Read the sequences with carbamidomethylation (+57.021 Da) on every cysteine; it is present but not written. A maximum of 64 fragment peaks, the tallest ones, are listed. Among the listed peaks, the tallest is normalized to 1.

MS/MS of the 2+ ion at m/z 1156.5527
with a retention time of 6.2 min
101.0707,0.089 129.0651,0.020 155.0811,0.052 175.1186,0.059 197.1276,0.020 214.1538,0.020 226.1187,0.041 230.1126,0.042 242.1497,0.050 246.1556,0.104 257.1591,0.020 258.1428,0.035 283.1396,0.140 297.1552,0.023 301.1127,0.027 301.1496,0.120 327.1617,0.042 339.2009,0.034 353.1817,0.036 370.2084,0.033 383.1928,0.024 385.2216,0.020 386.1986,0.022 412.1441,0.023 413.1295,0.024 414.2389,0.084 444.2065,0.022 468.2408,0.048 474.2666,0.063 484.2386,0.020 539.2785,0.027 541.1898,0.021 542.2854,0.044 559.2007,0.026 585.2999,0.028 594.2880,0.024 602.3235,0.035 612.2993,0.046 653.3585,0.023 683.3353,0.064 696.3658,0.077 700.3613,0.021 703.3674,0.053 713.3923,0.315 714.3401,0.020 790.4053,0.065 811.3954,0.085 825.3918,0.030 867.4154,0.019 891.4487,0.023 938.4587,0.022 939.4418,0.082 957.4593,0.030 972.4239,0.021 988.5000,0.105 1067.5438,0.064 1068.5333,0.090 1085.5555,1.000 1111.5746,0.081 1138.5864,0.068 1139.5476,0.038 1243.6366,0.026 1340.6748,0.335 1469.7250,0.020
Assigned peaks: 474.27 = y4, 602.32 = y5 +Q, 703.37 = y6 +T, 790.41 = y7 +S, 891.45 = y8 +T, 988.50 = y9 +P, 1085.56 = y10 +P, 1243.64 = y12 +SA, 1340.67 = y13 +P, 1469.73 = y14 +E, 301.15 = b3 +ATQ, 414.24 = b4 +L, 542.29 = b5 +Q, 714.34 = b7 +GD, 972.42 = b9 +EE, 257.16 = y2-H2O, 258.14 = y2-NH3, 386.20 = y3-NH3, 585.30 = y5-NH3, 1067.54 = y10-H2O, 1068.53 = y10-NH3, 1138.59 = y11-H2O, 155.08 = b2-H2O, 283.14 = b3-H2O, 214.15 = internal QL-CO, 230.11 = internal TQ, 242.15 = internal QL, 301.11 = internal QGD, 353.18 = internal PSAP, 370.21 = internal QLQ, 383.19 = internal PPTS, 484.24 = internal PPTST, 612.30 = internal PPTSTQ, 101.07 = immonium Q
Candidate sequences:
- ATQLQGDEEPSAPPTSTQAQQK [confident]
Modified residues: none; Formula: C95H154N28O39; Precursor mass error: -0.8 ppm; Backbone bonds with an ion: 14 of 21; Observed mass: 2311.091 Da

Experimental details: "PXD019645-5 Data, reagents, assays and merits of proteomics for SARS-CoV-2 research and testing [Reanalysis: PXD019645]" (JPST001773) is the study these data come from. For digestion, trypsin was used. Measured on Orbitrap Fusion Lumos.